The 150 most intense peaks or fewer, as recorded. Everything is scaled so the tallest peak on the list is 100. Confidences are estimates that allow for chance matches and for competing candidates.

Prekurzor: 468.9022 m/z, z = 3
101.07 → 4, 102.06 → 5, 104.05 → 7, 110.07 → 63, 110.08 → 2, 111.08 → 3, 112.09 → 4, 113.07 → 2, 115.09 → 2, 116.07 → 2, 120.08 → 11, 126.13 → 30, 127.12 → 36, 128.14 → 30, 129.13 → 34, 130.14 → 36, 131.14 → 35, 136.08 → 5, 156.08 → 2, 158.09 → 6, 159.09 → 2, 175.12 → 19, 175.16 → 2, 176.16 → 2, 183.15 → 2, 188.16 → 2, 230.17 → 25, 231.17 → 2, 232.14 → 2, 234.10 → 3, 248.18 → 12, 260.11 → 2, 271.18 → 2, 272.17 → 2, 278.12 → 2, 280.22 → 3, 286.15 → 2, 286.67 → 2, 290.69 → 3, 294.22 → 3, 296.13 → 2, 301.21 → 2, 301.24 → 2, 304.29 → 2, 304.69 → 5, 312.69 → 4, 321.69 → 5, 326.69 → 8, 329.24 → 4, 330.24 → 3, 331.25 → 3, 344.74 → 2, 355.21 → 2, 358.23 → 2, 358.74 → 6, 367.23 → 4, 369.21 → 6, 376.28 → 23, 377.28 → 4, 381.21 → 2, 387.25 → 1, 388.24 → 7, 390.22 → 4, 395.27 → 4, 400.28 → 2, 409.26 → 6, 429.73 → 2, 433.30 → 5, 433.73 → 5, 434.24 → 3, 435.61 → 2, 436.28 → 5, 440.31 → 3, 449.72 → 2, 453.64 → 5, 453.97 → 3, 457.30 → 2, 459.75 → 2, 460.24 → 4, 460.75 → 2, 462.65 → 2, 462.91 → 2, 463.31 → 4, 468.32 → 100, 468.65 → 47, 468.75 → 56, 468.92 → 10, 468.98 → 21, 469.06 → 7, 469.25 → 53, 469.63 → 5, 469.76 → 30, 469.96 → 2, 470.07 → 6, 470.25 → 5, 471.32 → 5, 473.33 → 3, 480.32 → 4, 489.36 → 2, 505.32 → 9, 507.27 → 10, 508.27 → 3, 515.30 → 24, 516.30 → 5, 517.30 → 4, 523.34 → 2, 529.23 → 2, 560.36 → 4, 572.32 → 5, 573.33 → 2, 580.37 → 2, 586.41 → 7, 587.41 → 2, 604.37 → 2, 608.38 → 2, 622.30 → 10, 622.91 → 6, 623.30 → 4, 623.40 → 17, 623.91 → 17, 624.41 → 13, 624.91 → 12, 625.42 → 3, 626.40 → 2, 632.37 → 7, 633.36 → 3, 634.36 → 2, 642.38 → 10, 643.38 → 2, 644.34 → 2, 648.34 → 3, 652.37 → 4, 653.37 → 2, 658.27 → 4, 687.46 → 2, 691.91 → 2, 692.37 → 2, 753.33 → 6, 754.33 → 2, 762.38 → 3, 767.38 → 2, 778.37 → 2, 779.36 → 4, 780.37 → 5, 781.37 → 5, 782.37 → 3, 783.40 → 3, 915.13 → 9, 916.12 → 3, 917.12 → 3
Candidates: {"[+229.1629]-VAN[+0.9840]HMDGFQR": "firm"}
Modified residues: a TMT 6/10/11-plex tag on the N-terminus and deamidation on N3; Formula: C57[13C]4H94N17[15N]O18S; Intensity explained: 37%; Bond coverage: 7 of 9; Taxon: Rattus norvegicus
Matched peaks: 175.12 y(1) +R, 507.27 y(4) +GFQ, 622.30 y(5) +D, 753.33 y(6) +M, 329.24 b(1) +[+229.1629]-V, 400.28 b(2) +A, 515.30 b(3) +N[+0.9840], 652.37 b(4) +H, 326.69 b(4)^2+, 783.40 b(5) +M, 449.72 b(6)^2+ +D, 158.09 y(1)-NH3, 286.15 y(2)-NH3, 634.36 b(4)-H2O, 301.24 a(1), 101.07 imm(Q), 104.05 imm(M), 110.07 imm(H), 112.09 imm(R-NH3), 120.08 imm(F), 230.17 tag ion, 126.13 reporter, 127.12 reporter, 128.14 reporter, 129.13 reporter, 130.14 reporter, 131.14 reporter, 111.08 imm(H) isotope, 231.17 tag ion isotope, 508.27 y(4) isotope, 516.30 b(3) isotope, 623.30 y(5) isotope, 653.37 b(4) isotope, 754.33 y(6) isotope

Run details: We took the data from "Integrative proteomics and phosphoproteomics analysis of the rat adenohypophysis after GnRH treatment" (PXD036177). Sampled organism(s): Rattus norvegicus. Digestion protease: trypsin. Which instrument and fragmentation? Q Exactive HF and HCD.